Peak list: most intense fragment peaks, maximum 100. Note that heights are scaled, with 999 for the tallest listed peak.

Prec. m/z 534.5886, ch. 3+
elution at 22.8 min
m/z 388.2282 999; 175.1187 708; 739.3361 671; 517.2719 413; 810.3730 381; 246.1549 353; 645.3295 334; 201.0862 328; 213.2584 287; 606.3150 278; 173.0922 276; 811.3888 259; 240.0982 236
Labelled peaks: y1 at 175.12; y2 at 246.15; y4 at 388.23; y5 at 517.27; y6 at 645.33; b2 at 201.09; b3-18 at 240.10; b7-18 at 739.34; b8-18 at 810.37; a2 at 173.09
What it could be: {"EAGDREVAEQEAAAR": "fairly high, 90%"}
Modified residues: none
Formula: C63H104N22O27
Calculated monoisotopic mass: 1600.7441 Da
Cleavages seen: 6 of 14

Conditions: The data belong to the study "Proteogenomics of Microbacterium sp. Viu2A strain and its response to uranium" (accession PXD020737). Taxon: Microbacterium sp. Proteolysis: trypsin. Acquisition instrument: Q Exactive HF.